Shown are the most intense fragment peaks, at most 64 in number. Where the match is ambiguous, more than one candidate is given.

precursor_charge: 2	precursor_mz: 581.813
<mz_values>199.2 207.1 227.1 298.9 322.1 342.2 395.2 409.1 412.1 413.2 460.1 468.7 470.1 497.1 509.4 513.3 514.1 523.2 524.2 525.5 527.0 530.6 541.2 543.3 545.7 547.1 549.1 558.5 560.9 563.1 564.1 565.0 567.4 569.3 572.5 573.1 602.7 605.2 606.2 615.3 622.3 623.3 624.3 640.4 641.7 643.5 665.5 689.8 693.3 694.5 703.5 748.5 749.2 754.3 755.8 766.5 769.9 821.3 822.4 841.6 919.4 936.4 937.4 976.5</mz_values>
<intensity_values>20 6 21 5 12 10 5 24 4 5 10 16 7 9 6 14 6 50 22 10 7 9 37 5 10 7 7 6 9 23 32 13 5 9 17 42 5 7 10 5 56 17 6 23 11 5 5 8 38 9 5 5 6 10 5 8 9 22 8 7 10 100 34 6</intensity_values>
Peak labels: a2 = 199.2; b2 = 227.1; y2 = 322.1; b3 = 342.2; y3 = 409.1; y8++ = 468.7; b4 = 470.1; y4 = 523.2; y9++ = 525.5; b5 = 541.2; p-H2O++ = 573.1; y5-NH3 = 605.2; y5 = 622.3; b6 = 640.4; y6 = 693.3; b7 = 754.3; y7 = 821.3; y7 iso1 = 822.4; y8-NH3 = 919.4; y8 = 936.4; y8 iso1 = 937.4
First choice: LIDQAVNSFR
Chance of being right: 99%
Close rivals: none
Formula: C51H83N15O16
Calculated monoisotopic mass: 1161.6142 Da
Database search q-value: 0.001
Stretches of unproven order: F9-R10

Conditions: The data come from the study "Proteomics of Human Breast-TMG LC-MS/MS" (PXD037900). The study characterises the proteome of decellularized normal human breast tissue extracellular matrix and the tissue matrix gel hydrogel derived from it, to check that the hydrogel preserves native matrix proteins, especially collagens. Breast tissue from two mastectomy patients was decellularized, freeze-dried and analysed by LC-MS/MS. These runs cover the decellularized matrix samples. Conditions of this sample: organism: Homo sapiens; material: decellularized breast tissue extracellular matrix; method: nanoLC-MS/MS, LTQ-Orbitrap Elite. Digestion was done with trypsin. Fragmentation method: CID. Fragment tolerance: 0.5 m/z.